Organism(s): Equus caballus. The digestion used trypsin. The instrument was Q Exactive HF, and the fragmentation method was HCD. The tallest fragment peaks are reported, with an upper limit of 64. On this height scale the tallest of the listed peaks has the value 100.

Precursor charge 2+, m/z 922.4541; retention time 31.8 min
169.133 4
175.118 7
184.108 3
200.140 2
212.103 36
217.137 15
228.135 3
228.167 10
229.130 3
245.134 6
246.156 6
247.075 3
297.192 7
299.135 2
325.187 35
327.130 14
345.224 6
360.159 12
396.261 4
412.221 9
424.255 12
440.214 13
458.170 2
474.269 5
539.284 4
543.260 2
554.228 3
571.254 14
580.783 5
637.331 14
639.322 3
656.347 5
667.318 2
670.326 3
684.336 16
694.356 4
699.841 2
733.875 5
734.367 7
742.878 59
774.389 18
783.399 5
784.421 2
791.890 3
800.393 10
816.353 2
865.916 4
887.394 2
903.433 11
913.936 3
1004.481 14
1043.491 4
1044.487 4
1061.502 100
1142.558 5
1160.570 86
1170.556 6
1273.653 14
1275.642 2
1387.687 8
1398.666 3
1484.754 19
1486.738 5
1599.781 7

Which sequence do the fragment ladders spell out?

In neutral form, the 2+ precursor at m/z 922.4541 has a mass of 1842.894 Da.

y series (read from the C-terminus; start 19.018, water plus a proton):
y1 175.118: +156.100 = R
y2 246.156: +71.038 = A
y3 345.224: +99.068 = V
y4 474.269: +129.045 = E
y5 637.331: +163.062 = Y
y6 774.389: +137.058 = H
y7 903.433: +129.044 = E
y8 1004.481: +101.048 = T
y9 1061.502: +57.021 = G
y10 1160.570: +99.068 = V
y11 1273.653: +113.083 = L/I
y12 1387.687: +114.034 = N
y13 1484.754: +97.067 = P
y14 1599.781: +115.027 = D
Gap from the last y ion to MH+: 244.12 = a gap consistent with F + P, or L/I + M

The b ions, taken from the N-terminus, build up from a proton (1.007):
b2 245.134: +244.127 = a gap consistent with F + P, or L/I + M
b3 360.159: +115.025 = D
b5 571.254: +211.095 = a gap consistent with N + P
b6 684.336: +113.082 = L/I
b7 783.399: +99.063 = V

These steps get as far as [gap 244.127]DPNLVGTEHYEVAR, leaving the gaps open. L stands for leucine or isoleucine, which have the same mass.

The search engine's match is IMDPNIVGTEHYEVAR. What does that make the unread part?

244.127 = IM (calculated 244.125)
Total: 1842.893 Da calculated, 1842.894 Da from the precursor.

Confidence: 99%
Peak labels: 175.118 = y1; 184.108 = internal PN-CO; 200.140 = internal NI-CO; 212.103 = internal PN; 217.137 = a2; 228.135 = internal NI; 229.130 = y2-NH3; 245.134 = b2; 246.156 = y2; 247.075 = internal MD; 325.187 = internal PNI; 327.130 = internal DPN; 345.224 = y3; 360.159 = b3; 424.255 = internal PNIV; 440.214 = internal DPNI; 458.170 = internal MDPN; 474.269 = y4; 543.260 = a5; 554.228 = b5-NH3; 571.254 = b5; 580.783 = y10++; 637.331 = y5; 656.347 = a6; 667.318 = b6-NH3; 684.336 = b6; 694.356 = y12++; 733.875 = y13-H2O++; 734.367 = y13-NH3++; 742.878 = y13++; 774.389 = y6; 783.399 = b7; 800.393 = y14++; 865.916 = y15++; 903.433 = y7; 913.936 = prec-NH3++; 1004.481 = y8; 1043.491 = y9-H2O; 1044.487 = y9-H2O isotope; 1061.502 = y9; 1142.558 = y10-H2O; 1160.570 = y10; 1273.653 = y11; 1387.687 = y12; 1484.754 = y13; 1599.781 = y14